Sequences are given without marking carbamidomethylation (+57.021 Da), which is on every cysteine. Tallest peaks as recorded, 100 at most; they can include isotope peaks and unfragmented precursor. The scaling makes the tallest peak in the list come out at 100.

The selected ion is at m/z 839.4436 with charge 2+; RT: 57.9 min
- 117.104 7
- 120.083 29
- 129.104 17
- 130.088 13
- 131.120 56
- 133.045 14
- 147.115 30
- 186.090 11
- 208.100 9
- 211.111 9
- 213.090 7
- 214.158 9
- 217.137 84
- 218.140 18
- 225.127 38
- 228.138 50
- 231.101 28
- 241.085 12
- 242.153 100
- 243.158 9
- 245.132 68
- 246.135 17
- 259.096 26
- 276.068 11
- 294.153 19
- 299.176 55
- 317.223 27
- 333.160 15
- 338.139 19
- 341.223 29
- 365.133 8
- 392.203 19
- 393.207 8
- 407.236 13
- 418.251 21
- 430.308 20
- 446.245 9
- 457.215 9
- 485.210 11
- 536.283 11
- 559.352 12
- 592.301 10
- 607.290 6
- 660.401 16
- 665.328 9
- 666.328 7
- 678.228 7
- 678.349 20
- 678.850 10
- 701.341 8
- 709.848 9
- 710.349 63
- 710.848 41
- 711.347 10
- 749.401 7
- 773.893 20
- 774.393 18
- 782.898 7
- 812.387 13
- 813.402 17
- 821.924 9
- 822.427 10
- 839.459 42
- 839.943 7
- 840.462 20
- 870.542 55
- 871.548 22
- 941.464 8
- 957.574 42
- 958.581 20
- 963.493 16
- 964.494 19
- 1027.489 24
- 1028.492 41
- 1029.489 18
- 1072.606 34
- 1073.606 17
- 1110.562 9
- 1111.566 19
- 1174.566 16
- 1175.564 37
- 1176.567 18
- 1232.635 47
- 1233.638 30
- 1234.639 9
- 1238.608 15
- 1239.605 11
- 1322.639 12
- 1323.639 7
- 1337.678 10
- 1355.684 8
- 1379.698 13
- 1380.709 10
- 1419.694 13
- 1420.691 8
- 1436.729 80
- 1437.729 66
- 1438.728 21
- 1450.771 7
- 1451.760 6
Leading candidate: IQGFCDSPLTELGIK - firm
Mods: only the fixed ones | Elemental formula: C74H120N18O24S | Calculated mass: 1676.8444 Da | Error: +16.8 ppm | Bonds covered: 12 of 14 | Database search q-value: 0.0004 | Observed mass: 1676.873 Da | Order not shown by the fragments: P8-L9, G13-I14
Interpreted peaks: 147.115: y1+, 317.223: y3+, 430.308: y4+, 559.352: y5+, 660.401: y6+, 870.542: y8+, 957.574: y9+, 1072.606: y10+, 1232.635: y11+, 1379.698: y12+, 1436.729: y13+, 782.898: y14++, 242.153: b2+, 299.176: b3+, 446.245: b4+, 129.104: y1-H2O+, 130.088: y1-NH3+, 1419.694: y13-NH3+, 710.349: y13-NH3++, 773.893: y14-H2O++, 225.127: b2-NH3+, 214.158: a2+, 418.251: a4+, 186.090: int(QG), 213.090: int(TE-H2O), 231.101: int(TE), 276.068: int(CD), 333.160: int(QGF), 365.133: int(GFC), 120.083: immonium F, 133.045: immonium C(cam), 243.158: b2+ 13C, 710.848: y13-NH3++ 13C, 711.347: y13-NH3++ 13C2, 774.393: y14-H2O++ 13C, 871.548: y8+ 13C, 958.581: y9+ 13C, 1073.606: y10+ 13C, 1233.638: y11+ 13C, 1234.639: y11+ 13C2, 1380.709: y12+ 13C, 1420.691: y13-NH3+ 13C, 1437.729: y13+ 13C, 1438.728: y13+ 13C2
Looks chimeric with: EEPFFSQFEELM(ox)K, 2+, precursor 838.89. Ions: 259.096: b2+, 294.153: y2+, 407.236: y3+, 536.283: y4+, 665.328: y5+, 1027.489: y8+, 1174.566: y9+

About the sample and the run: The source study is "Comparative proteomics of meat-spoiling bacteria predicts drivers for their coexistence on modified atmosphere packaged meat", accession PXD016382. Sample details: material: bacterial cells; medium: meat simulation medium; time: exponential growth phase. Proteins were proteolysed with trypsin. Mass spectrometer: Q Exactive HF-X. Fragmentation method: HCD.